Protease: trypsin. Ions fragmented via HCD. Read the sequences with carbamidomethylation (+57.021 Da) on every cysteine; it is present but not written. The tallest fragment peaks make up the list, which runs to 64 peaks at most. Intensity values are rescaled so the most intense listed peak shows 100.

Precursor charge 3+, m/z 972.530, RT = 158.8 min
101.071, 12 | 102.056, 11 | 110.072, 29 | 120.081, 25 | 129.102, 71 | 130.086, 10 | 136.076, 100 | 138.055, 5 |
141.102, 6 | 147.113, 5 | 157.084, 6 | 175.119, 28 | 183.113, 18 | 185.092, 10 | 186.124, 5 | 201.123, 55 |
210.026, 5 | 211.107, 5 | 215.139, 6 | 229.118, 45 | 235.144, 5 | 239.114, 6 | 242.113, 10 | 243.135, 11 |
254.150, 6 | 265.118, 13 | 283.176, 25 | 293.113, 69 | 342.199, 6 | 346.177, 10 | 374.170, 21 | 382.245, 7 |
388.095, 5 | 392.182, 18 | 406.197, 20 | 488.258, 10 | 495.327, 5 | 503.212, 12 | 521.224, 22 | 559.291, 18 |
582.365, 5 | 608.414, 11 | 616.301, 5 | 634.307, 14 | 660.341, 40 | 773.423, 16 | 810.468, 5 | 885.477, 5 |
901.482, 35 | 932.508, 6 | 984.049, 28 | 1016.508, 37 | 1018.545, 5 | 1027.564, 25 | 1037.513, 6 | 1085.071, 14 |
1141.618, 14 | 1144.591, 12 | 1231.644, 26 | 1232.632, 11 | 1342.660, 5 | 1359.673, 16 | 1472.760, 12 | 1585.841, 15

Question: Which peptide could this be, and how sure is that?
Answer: EVYELLDSPGKVLLQSKDQITAGNAAR
Conf.: high, 90%
Next best: none in contention

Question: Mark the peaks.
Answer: imm Y = 136.076 | internal YE = 293.113 | a2 = 201.123 | b2 = 229.118 | y7 = 660.341 | y10 = 1016.508 | y9 = 901.482 | y1 = 175.119 | y19²⁺ = 984.049 | b11 = 1231.644 | internal PGK = 283.176 | y20²⁺ = 1027.564 | b4 = 521.224 | b3-H2O = 374.170 | internal YEL = 406.197 | y6 = 559.291 | b3 = 392.182 | y13 = 1359.673 | y8 = 773.423 | y15 = 1585.841 | y21²⁺ = 1085.071 | y22²⁺ = 1141.618 | b5 = 634.307 | internal YE-CO = 265.118 | imm Q = 101.071 | y11 = 1144.591 | b4-H2O = 503.212 | y14 = 1472.760 | internal EL = 243.135 | internal PGKVLL = 608.414 | a1 = 102.056 | y5 = 488.258 | internal SPG = 242.113 | internal SP = 185.092 | internal PGKV = 382.245 | internal LLD = 342.199 | internal IT = 215.139 | b2-H2O = 211.107 | b5-H2O = 616.301 | internal GK = 186.124 | internal PGKVL = 495.327 | y13-NH3 = 1342.660